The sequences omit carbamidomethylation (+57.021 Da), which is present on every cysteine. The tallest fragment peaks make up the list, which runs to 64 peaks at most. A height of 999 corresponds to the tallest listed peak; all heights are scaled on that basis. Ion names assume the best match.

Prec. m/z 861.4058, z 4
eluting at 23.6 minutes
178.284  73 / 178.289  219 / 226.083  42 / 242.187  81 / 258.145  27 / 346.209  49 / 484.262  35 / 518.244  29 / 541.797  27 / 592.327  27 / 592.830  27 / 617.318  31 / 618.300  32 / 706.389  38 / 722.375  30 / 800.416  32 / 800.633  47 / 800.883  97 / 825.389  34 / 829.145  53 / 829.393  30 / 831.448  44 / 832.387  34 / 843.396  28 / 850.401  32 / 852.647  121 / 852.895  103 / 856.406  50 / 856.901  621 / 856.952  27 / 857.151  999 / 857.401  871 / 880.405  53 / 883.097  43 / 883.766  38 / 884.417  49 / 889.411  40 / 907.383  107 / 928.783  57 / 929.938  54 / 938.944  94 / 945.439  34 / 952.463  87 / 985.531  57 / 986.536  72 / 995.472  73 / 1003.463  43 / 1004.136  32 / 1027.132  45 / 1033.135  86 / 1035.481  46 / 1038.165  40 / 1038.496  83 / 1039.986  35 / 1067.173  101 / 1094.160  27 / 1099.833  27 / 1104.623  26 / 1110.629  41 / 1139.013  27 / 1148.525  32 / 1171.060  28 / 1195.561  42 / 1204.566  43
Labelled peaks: 346.21 -> y3 +AQK, 907.38 -> y8, 1035.48 -> y9 +K, 518.24 -> y9(2+), 618.30 -> y11(2+) +SL, 883.10 -> y24(3+), 928.78 -> y25(3+) +H, 952.46 -> y26(3+) +A, 995.47 -> y27(3+) +E, 1038.17 -> y28(3+) +Q, 1067.17 -> y29(3+) +S, 800.63 -> y29(4+), 829.15 -> y30(4+) +N, 832.39 -> b15(2+), 889.41 -> b16(2+) +N, 938.94 -> b17(2+) +V, 1039.99 -> b19(2+) +MA, 1204.57 -> b22(2+) +ESL, 884.42 -> b24(3+) +KD, 1033.14 -> b28(3+), 258.15 -> y2-17, 226.08 -> b2-18, 880.41 -> b16-18(2+), 929.94 -> b17-18(2+), 1139.01 -> b21-18(2+), 1195.56 -> b22-18(2+), 856.90 -> precursor-18(4+), 857.15 -> precursor-17(4+), 242.19 -> int LK, 800.88 -> y29(4+)+i, 829.39 -> y30(4+)+i, 857.40 -> precursor-17(4+)+i, 1038.50 -> y28(3+)+i
Likeliest peptide: ENSQEAHEAIRPSDVNVMAESLKDMEADAQK [0.99]
PTMs: none | Monoisotopic mass: 3441.5777 Da | Error: +4.8 ppm | Explained intensity: 74% | Bond coverage: 16 of 30 | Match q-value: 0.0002 | Protein match: DNA topoisomerase 1 (topA, P06612) | Position in protein: 359-389 | Taxon: Escherichia coli | Measured neutral mass: 3441.594 Da

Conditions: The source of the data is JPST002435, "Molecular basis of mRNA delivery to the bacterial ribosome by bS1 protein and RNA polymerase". Biological source: Escherichia coli. Recorded for this sample: fraction: peptide SEC fraction 6. Digestion protease: trypsin. MS2 spectra: HCD, acquired on Orbitrap Fusion Lumos.